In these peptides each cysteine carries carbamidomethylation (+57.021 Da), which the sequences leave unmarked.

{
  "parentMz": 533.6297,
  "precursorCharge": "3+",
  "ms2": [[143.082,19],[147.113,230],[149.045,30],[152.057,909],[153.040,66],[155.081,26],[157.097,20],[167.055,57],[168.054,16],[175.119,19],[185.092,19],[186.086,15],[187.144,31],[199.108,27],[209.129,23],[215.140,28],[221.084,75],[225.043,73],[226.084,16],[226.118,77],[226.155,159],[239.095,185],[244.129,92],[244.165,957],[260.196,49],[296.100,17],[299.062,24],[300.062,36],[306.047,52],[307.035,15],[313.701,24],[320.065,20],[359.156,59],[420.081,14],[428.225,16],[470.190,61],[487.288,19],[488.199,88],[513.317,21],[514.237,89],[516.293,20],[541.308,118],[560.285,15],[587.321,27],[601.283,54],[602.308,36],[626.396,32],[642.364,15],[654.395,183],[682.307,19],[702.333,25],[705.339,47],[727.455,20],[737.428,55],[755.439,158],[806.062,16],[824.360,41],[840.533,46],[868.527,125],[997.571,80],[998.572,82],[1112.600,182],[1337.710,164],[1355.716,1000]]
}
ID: AARELLTLEDKDPK
Confidence: 99%
PTMs: none; Elemental formula: C69H119N19O24; Calculated monoisotopic mass: 1597.8675 Da; Precursor error: -0.2 ppm; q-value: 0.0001; Residues whose order the peaks leave open: R3-E4, K11-D12
What each peak is:
mz,ion
143.082,b2
147.113,y1
187.144,internal LT-CO
215.140,internal LT
226.155,y2-H2O
244.129,internal DK
244.165,y2
359.156,internal DKD
428.225,b4
487.288,y4
488.199,internal EDKD
513.317,a5
541.308,b5
602.308,y5
626.396,a6
654.395,b6
737.428,b7-H2O
755.439,b7
840.533,a8
868.527,b8
997.571,b9
998.572,b9 isotope
1112.600,b10
1337.710,b12-H2O
1355.716,b12

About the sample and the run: Species: Caenorhabditis elegans. Experimental condition: material: whole worm lysate, RNA bait pulldown; time: gravid adult; medium: NGM plates with E. coli HB101. Proteolysis was carried out with trypsin. Acquired on Q Exactive. Peaks come from MaxQuant's processed lists, in which most multiply charged fragments are given as 1+.